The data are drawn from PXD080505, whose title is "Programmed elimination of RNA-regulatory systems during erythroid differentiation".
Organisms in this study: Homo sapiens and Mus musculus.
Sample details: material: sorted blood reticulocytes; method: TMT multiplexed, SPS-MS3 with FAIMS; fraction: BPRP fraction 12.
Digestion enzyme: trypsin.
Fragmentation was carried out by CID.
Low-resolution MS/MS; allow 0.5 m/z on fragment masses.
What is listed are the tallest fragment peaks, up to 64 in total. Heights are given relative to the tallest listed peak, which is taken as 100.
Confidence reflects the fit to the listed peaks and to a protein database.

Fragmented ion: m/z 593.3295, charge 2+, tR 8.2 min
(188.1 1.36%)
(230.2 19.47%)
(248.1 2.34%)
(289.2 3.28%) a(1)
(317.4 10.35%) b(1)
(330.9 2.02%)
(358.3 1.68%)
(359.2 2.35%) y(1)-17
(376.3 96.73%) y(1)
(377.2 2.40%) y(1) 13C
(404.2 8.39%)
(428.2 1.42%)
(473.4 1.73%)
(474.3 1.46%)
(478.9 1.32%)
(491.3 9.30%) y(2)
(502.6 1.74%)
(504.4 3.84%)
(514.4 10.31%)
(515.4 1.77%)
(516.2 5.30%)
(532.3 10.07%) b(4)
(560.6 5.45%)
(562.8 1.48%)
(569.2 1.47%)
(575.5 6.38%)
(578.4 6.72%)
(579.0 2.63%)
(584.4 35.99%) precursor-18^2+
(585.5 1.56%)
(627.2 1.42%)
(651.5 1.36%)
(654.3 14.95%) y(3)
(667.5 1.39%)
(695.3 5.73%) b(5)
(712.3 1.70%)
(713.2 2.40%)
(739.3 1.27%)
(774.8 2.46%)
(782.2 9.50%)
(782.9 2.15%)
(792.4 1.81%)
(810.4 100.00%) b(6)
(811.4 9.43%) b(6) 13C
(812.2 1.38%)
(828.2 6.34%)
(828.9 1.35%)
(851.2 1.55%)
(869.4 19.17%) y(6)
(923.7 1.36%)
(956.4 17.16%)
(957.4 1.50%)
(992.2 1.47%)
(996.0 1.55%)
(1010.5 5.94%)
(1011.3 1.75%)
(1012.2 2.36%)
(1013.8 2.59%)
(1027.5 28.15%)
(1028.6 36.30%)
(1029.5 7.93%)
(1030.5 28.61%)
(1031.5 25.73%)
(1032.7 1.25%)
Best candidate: [TMT6plex]-SGSAYDK[TMT6plex]
Confidence in the match: good, 85%
Next best: [TMT6plex]-GSGTYDK[TMT6plex] - speculative, 10%
More than one peptide fits the precursor and some of the fragments.
Mods: a TMT 6/10/11-plex tag on the N-terminus and a TMT 6/10/11-plex tag on K7
Molecular formula: C46[13C]8H86N10[15N]2O17
Error: +0.1 ppm
Explained intensity: 52%
Bonds covered: 4 of 6
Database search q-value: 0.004
Specificity: one end was not made by the enzyme